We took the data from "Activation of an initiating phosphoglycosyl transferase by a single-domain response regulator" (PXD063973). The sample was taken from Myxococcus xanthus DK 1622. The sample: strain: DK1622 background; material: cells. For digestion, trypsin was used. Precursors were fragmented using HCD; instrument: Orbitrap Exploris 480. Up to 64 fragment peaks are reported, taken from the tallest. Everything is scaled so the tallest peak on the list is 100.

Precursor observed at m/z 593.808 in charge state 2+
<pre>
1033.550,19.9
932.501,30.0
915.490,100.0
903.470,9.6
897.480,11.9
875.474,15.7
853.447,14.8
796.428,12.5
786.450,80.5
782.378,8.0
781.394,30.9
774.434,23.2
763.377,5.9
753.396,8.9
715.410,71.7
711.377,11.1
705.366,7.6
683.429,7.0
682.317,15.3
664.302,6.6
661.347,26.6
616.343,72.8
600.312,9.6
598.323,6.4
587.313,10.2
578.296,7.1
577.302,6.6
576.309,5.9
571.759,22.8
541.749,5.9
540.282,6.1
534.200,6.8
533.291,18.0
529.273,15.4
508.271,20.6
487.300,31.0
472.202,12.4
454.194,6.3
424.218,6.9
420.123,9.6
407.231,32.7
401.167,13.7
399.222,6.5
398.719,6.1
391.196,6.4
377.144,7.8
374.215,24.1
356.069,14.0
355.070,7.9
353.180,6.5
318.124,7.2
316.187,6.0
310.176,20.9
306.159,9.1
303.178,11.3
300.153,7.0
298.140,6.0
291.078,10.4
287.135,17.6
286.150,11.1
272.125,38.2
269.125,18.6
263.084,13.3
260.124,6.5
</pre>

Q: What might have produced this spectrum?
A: DGVEAVELAQR (very strong, 99%)

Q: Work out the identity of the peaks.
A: 272.13 = b3, 286.15 = y2-NH3, 303.18 = y2, 374.22 = y3, 399.22 = VEAV internal, 401.17 = b4, 454.19 = b5-H2O, 472.20 = b5, 487.30 = y4, 616.34 = y5, 715.41 = y6, 786.45 = y7, 897.48 = y8-H2O, 915.49 = y8

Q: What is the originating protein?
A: Protein-glutamate methylesterase/protein-glutamine glutaminase 4 (cheB4, Q1CX06), residues 39 to 49.

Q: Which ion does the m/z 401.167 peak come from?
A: The peak at m/z 401.167 comes from b4, that is, the first 4 residues (DGVE), charge 1+.

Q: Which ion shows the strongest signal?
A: It is y8 at m/z 915.490: the last 8 residues (EAVELAQR), charge 1+.